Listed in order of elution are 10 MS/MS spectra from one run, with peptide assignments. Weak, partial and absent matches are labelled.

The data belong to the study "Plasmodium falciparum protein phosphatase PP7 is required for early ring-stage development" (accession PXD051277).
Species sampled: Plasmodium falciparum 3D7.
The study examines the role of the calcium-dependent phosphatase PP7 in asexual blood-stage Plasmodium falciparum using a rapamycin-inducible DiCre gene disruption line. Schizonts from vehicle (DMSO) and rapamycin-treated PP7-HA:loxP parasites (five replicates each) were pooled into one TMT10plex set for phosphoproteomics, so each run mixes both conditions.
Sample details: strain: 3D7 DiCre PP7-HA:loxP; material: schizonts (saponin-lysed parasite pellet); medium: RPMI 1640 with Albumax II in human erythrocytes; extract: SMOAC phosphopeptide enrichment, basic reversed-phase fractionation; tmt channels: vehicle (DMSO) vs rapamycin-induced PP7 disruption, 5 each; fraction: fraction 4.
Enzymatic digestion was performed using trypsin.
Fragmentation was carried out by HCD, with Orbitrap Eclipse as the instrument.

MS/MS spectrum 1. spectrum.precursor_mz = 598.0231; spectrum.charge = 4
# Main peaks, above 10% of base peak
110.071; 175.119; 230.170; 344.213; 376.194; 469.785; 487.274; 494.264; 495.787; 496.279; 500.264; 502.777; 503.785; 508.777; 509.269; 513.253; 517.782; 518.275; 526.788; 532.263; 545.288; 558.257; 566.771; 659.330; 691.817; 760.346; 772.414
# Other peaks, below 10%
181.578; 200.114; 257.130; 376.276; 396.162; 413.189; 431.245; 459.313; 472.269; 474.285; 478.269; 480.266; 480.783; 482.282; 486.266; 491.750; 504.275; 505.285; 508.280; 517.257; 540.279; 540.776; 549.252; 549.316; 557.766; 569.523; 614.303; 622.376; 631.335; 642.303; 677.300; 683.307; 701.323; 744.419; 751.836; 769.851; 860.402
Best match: (+229.16)-NSNNIHS(+79.97)NRNSNNTHSNR
Probability: 50%
Runners-up: (+229.16)-NSNNIHSNRNS(+79.97)NNTHSNR [45%]; (+229.16)-NSNNIHSNRNSNNT(+79.97)HSNR [5%]
The peaks do not settle the modification site.
Protein: non-specific serine/threonine protein kinase (PF3D7_0805700, C0H4R8)
Organism: Plasmodium falciparum
Peak annotations (best match): 230.170 = tag ion | 659.330 = b4 | 110.071 = immonium H | 545.288 = b3 | 760.346 = y13-H3PO4++ | 691.817 = y12-H3PO4++ | 376.194 = y3 | 772.414 = b5 | 175.119 = y1 | 344.213 = b1 | 513.253 = y4 | 631.335 = a4 | 744.419 = a5 | 431.245 = b2 | 614.303 = y5 | 642.303 = b4-NH3 | 257.130 = y4++

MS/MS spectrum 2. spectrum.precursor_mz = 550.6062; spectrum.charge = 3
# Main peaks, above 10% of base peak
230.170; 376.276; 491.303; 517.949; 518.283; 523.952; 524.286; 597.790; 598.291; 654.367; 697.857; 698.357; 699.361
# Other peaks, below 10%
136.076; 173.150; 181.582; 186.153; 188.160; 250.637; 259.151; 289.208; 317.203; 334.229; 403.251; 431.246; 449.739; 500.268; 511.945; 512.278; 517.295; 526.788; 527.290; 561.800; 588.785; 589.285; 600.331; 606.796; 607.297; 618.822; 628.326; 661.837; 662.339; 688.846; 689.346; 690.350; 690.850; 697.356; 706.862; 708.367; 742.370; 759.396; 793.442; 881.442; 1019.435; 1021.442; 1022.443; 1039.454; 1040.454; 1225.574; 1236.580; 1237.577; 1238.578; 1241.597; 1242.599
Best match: (+229.16)-SNS(+79.97)QNRYDK(+229.16)
Probability: 99%
Calculated mass: 1648.7976 Da
Mass error: -0.5 ppm
Protein: Metacaspase-3 (MCA3, Q8ILT4)
Organism: Plasmodium falciparum
Order taken from the database: Q4-R6
Peak annotations: 517.949 = precursor-H3PO4+++ | 230.170 = tag ion | 376.276 = y1 | 491.303 = y2 | 654.367 = y3 | 431.246 = b2 | 589.285 = b8-H3PO4++ isotope | 500.268 = b3-H3PO4 | 588.785 = b8-H3PO4++ | 317.203 = b1 | 136.076 = immonium Y | 628.326 = b4-H3PO4 | 449.739 = b6-H3PO4++ | 527.290 = y6++ isotope | 742.370 = b5-H3PO4 | 526.788 = y6++ | 403.251 = a2 | 289.208 = a1 | 793.442 = y4-NH3

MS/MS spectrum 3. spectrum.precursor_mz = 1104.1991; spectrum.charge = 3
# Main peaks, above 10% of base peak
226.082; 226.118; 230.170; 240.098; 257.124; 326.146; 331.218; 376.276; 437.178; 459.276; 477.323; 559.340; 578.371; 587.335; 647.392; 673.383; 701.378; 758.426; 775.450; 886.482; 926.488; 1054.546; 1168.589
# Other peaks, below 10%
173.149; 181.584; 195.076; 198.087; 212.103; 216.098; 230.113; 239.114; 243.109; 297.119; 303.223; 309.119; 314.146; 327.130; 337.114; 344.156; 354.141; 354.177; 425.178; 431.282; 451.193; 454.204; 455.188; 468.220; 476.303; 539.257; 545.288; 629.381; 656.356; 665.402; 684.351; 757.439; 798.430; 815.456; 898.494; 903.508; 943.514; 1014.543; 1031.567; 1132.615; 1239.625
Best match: (+229.16)-TQQNPQQNAQQNTQQNTQQQS(+79.97)TTK(+229.16)
Probability: 98%
Calculated mass: 3309.5741 Da
Mass error: +0.4 ppm
Protein: Skeleton-binding protein 1 (PF3D7_0501300, Q8I487)
Organism: Plasmodium falciparum
Order taken from the database: Q10-S21
Peak annotations: 701.378 = b4 | 230.170 = tag ion | 587.335 = b3 | 376.276 = y1 | 459.276 = b2 | 673.383 = a4 | 647.392 = y4-H3PO4 | 477.323 = y2 | 559.340 = a3 | 926.488 = b6 | 578.371 = y3 | 775.450 = y5-H3PO4 | 331.218 = b1 | 226.118 = int(PQ) | 326.146 = int(QNT-H2O) | 1054.546 = b7 | 1168.589 = b8 | 257.124 = int(QQ) | 898.494 = a6 | 684.351 = b4-NH3 | 903.508 = y6-H3PO4 | 354.177 = int(PQQ) | 243.109 = int(QN) | 212.103 = int(NP) | 198.087 = int(NT-H2O) | 314.146 = int(QNA) | 230.113 = int(TQ) | 798.430 = b5 | 344.156 = int(QNT) | 216.098 = int(NT) | 431.282 = a2 | 1239.625 = b9 | 539.257 = int(PQQNA) | 1031.567 = y7-H3PO4 | 1132.615 = y8-H3PO4 | 303.223 = a1 | 468.220 = int(QQNP)

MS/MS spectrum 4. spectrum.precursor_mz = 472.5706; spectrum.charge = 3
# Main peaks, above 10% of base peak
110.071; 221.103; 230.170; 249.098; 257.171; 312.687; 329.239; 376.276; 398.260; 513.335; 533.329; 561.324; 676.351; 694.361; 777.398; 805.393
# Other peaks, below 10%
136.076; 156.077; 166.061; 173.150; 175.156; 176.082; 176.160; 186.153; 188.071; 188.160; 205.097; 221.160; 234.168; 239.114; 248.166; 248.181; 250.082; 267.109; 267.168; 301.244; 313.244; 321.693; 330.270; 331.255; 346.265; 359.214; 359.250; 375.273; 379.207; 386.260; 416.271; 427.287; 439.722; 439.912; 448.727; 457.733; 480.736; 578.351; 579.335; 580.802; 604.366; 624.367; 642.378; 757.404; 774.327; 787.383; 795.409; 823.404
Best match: (+229.16)-VS(+79.97)YDEHK(+229.16)
Probability: 99%
Calculated mass: 1414.6899 Da
Mass error: +0.0 ppm
Protein: Chorein N-terminal domain-containing protein (PF3D7_0522400, C0H4F8)
Organism: Plasmodium falciparum
Order taken from the database: S2-Y3
Peak annotations: 376.276 = y1 | 230.170 = tag ion | 676.351 = b4-H3PO4 | 110.071 = immonium H | 257.171 = y2++ | 513.335 = y2 | 312.687 = y3-H2O++ | 805.393 = b5-H3PO4 | 398.260 = b2-H3PO4 | 561.324 = b3-H3PO4 | 329.239 = b1 | 249.098 = int(EH-H2O) | 301.244 = a1 | 267.109 = int(EH) | 136.076 = immonium Y | 439.912 = precursor-H3PO4+++ | 642.378 = y3 | 624.367 = y3-H2O | 757.404 = y4 | 359.250 = y1-NH3 | 321.693 = y3++ | 774.327 = b4 | 379.207 = y4++ | 239.114 = int(EH-CO)

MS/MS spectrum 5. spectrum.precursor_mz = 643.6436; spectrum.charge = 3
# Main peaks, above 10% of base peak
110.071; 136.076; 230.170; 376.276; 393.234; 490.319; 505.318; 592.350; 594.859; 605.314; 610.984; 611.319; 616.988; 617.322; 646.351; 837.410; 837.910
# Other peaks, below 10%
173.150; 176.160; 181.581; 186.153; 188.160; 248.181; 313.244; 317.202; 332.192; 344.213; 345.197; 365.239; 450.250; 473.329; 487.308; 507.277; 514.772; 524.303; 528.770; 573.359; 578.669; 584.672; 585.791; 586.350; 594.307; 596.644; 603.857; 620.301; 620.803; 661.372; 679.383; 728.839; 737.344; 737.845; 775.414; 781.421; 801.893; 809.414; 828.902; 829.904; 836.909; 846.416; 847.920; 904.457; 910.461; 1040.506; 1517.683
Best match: (+229.16)-YNRYTENS(+79.97)SEK(+229.16)
Probability: 99%
Calculated mass: 1927.9083 Da
Mass error: +0.4 ppm
Protein: Btz domain-containing protein (PF3D7_1415400, Q8ILU2)
Organism: Plasmodium falciparum
Order taken from the database: Y4-E6
Peak annotations: 230.170 = tag ion | 376.276 = y1 | 610.984 = precursor-H3PO4+++ | 136.076 = immonium Y | 646.351 = b3-NH3 | 592.350 = y3 | 505.318 = y2 | 393.234 = b1 | 809.414 = b4-NH3 | 661.372 = y4-H3PO4 | 775.414 = y5-H3PO4 | 332.192 = b3++ | 528.770 = b6++ | 910.461 = b5-NH3 | 487.308 = y2-H2O | 585.791 = b7++ | 507.277 = b2 | 620.301 = b8-H3PO4++ | 365.239 = a1 | 904.457 = y6-H3PO4

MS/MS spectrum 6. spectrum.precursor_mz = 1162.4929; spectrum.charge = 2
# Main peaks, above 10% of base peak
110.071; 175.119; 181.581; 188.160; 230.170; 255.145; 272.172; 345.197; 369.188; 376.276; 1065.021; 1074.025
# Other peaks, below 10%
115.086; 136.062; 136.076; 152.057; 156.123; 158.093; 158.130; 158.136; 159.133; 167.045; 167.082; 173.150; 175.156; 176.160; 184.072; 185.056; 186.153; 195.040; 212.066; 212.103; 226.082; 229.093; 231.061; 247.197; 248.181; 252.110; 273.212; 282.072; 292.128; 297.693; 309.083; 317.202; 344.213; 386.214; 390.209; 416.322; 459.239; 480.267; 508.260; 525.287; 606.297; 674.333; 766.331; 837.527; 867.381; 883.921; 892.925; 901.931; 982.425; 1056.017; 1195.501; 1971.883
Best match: (+229.16)-DYK(+229.16)S(+79.97)S(+79.97)GSNTC(+57.02)GYNPR
Probability: 35%
Runners-up: (+229.16)-DYK(+229.16)S(+79.97)SGS(+79.97)NTC(+57.02)GYNPR [30%]; (+229.16)-DYK(+229.16)SS(+79.97)GS(+79.97)NTC(+57.02)GYNPR [25%]
The peaks do not settle the modification site.
Protein: Uncharacterized protein (PF3D7_0711100, Q8IBX9)
Organism: Plasmodium falciparum
Peak annotations (best match): 230.170 = tag ion | 345.197 = b1 | 255.145 = y2-NH3 | 272.172 = y2 | 369.188 = y3-NH3 | 175.119 = y1 | 136.076 = immonium Y | 480.267 = a2 | 158.093 = y1-NH3 | 766.331 = y6 | 508.260 = b2 | 386.214 = y3 | 606.297 = y5 | 317.202 = a1 | 867.381 = y7 | 837.527 = a3

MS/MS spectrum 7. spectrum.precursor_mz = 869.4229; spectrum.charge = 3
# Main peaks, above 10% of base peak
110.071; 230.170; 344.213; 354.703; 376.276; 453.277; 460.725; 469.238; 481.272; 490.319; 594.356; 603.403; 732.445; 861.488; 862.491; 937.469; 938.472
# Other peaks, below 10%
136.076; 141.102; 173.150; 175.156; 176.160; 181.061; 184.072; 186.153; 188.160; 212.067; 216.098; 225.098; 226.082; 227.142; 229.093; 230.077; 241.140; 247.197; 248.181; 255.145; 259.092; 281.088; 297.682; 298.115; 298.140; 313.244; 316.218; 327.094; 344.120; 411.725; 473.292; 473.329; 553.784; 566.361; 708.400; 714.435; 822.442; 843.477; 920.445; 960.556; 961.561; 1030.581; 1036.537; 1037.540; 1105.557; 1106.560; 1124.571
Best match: (+229.16)-NHINNDVS(+79.97)QNNSVEEINK(+229.16)
Probability: 55%
Runners-up: (+229.16)-NHINNDVSQNNS(+79.97)VEEINK(+229.16) [45%]
The peaks do not settle the modification site.
Protein: Serine/threonine protein kinase, putative (PF3D7_1356800, Q8IDD4)
Organism: Plasmodium falciparum
Peak annotations (best match): 230.170 = tag ion | 481.272 = b2 | 490.319 = y2 | 376.276 = y1 | 344.213 = b1 | 469.238 = b6++ | 938.472 = b6 isotope | 937.469 = b6 | 594.356 = b3 | 453.277 = a2 | 110.071 = immonium H | 603.403 = y3 | 732.445 = y4 | 862.491 = y5 isotope | 861.488 = y5 | 460.725 = b6-NH3++ | 354.703 = b4++ | 708.400 = b4 | 229.093 = int(NN) | 344.120 = int(NND) | 1037.540 = b7 isotope | 566.361 = a3 | 1036.537 = b7 | 920.445 = b6-NH3 | 411.725 = b5++ | 473.292 = y2-NH3 | 822.442 = b5 | 241.140 = b2++ | 843.477 = y5-H2O | 714.435 = y4-H2O | 316.218 = a1 | 230.077 = int(ND) | 1106.560 = b8-H3PO4 isotope | 961.561 = y6 isotope | 960.556 = y6 | 1105.557 = b8-H3PO4 | 297.682 = b3++ | 259.092 = int(EE)

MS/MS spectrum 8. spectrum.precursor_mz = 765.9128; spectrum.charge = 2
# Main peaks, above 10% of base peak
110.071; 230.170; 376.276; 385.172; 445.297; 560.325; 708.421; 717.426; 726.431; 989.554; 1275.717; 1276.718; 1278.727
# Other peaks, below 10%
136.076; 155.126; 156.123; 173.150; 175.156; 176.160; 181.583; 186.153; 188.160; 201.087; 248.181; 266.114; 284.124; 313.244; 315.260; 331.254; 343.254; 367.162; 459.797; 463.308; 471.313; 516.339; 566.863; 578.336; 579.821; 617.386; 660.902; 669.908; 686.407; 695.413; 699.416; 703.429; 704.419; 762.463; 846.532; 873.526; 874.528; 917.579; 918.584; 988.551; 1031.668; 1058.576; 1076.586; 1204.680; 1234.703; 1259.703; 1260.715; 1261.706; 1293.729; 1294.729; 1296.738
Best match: (+42.01)-ASTTLK(+229.16)DS(+79.97)K(+229.16)
Probability: 90%
Calculated mass: 1529.8108 Da
Mass error: +0.2 ppm
Protein: Uncharacterized protein (PF3D7_1449600, Q8IKX9)
Organism: Plasmodium falciparum
Order taken from the database: A1-S2, T3-K6
Peak annotations: 230.170 = tag ion | 376.276 = y1 | 445.297 = y2-H3PO4 | 385.172 = b4-H2O | 560.325 = y3-H3PO4 | 284.124 = b3-H2O | 988.551 = b7 | 873.526 = b6 | 917.579 = y4-H3PO4 | 201.087 = b2

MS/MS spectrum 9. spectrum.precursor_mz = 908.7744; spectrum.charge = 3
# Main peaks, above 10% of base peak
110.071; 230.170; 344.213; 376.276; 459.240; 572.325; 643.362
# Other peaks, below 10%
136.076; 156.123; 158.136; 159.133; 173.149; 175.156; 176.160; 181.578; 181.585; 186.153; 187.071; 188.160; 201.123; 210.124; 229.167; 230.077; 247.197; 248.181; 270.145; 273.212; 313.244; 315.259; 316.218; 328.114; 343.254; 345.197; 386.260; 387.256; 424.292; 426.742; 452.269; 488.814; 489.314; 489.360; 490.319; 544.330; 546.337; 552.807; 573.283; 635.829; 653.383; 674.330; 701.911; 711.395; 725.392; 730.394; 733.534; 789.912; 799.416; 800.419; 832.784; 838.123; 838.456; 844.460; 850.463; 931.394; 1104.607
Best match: (+229.16)-NDLASS(+79.97)VNDS(+79.97)IENENK(+229.16)K(+229.16)
Probability: 95%
Calculated mass: 2723.3025 Da
Mass error: -0.4 ppm
Protein: Tripartite motif protein, putative (PF3D7_1307900, Q8IEN6)
Organism: Plasmodium falciparum
Order taken from the database: S6-N13
Peak annotations: 230.170 = tag ion | 459.240 = b2 | 376.276 = y1 | 344.213 = b1 | 643.362 = b4 | 572.325 = b3 | 316.218 = a1 | 799.416 = b6-H3PO4 | 730.394 = b5 | 489.314 = y4++ isotope | 733.534 = y2 | 488.814 = y4++ | 544.330 = a3 | 424.292 = y3++

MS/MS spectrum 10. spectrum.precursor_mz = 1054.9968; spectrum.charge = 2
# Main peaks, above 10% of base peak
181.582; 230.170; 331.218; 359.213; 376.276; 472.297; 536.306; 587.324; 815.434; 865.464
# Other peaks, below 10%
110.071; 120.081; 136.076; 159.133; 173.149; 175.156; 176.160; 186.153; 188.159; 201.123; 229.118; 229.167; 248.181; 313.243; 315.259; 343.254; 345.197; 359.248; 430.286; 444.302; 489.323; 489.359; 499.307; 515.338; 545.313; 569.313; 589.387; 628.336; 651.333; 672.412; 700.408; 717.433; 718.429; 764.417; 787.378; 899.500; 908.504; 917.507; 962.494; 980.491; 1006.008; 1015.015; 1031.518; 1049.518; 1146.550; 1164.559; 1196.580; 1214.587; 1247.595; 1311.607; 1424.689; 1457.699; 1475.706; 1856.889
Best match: (+229.16)-EIDIDFS(+79.97)DTLDC(+57.02)K(+229.16)
Probability: 99%
Calculated mass: 2107.9790 Da
Mass error: -0.0 ppm
Protein: Uncharacterized protein PF3D7_1446700 (PF14_0444, Q8IL06)
Organism: Plasmodium falciparum
Order taken from the database: none
Peak annotations: 230.170 = tag ion | 587.324 = b3 | 359.213 = b1 | 536.306 = y2 | 376.276 = y1 | 815.434 = b5 | 331.218 = a1 | 865.464 = y5 | 472.297 = b2 | 651.333 = y3 | 1196.580 = y8-H3PO4 | 1146.550 = b8-H3PO4 | 1006.008 = precursor-H3PO4++ | 444.302 = a2 | 700.408 = b4 | 764.417 = y4 | 1424.689 = y10-H3PO4 | 120.081 = immonium F | 1311.607 = y9-H3PO4 | 962.494 = b6 | 980.491 = y6 | 672.412 = a4 | 1475.706 = b11-H3PO4 | 229.118 = int(ID) | 1247.595 = b9-H3PO4 | 569.313 = b3-H2O | 1031.518 = b7-H3PO4 | 1049.518 = y7-H3PO4 | 201.123 = int(ID-CO) | 359.248 = y1-NH3